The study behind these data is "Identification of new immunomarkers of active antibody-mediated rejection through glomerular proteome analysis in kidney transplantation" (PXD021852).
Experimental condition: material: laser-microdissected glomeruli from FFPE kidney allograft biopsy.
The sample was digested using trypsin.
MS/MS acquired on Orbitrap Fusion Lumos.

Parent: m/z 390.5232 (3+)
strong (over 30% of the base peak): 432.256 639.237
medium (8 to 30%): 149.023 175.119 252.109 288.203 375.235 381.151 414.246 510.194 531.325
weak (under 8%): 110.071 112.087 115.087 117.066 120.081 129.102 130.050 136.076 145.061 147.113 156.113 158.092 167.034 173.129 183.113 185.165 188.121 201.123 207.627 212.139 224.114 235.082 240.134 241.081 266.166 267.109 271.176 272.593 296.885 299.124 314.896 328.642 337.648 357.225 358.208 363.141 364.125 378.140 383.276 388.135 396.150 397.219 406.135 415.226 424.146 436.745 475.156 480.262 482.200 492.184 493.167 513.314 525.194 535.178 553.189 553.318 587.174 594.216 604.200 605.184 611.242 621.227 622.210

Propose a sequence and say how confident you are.
NHEEEVGSLR
Assignment confidence: almost certain

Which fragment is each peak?
110.071 [H immonium], 112.087 [R-17 immonium], 117.066 [int. GS-28], 145.061 [int. GS], 158.092 [y(1)-17], 173.129 [int. SL-28], 175.119 [y(1)], 183.113 [int. SL-18], 188.121 [y(3)^2], 201.123 [int. SL], 207.627 [y(4)-18^2], 224.114 [a(2)], 235.082 [b(2)-17], 252.109 [b(2)], 266.166 [y(5)^2], 267.109 [int. HE], 271.176 [y(2)-17], 288.203 [y(2)], 357.225 [y(3)-18], 358.208 [y(3)-17], 363.141 [b(3)-18], 364.125 [b(3)-17], 375.235 [y(3)], 378.140 [int. HEE-18], 381.151 [b(3)], 388.135 [int. EEE], 396.150 [int. HEE], 414.246 [y(4)-18], 415.226 [y(4)-17], 432.256 [y(4)], 482.200 [a(4)], 492.184 [b(4)-18], 493.167 [b(4)-17], 510.194 [b(4)], 513.314 [y(5)-18], 525.194 [int. HEEE], 531.325 [y(5)], 611.242 [a(5)], 621.227 [b(5)-18], 622.210 [b(5)-17], 639.237 [b(5)]

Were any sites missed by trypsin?
There are none.

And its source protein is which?
Keratin, type I cuticular Ha2 (KRT32, Q14532), residues 233 to 242.

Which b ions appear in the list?
b2, b3, b4 and b5.

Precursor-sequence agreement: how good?
+0.4 ppm, based on a calculated m/z of 390.5230.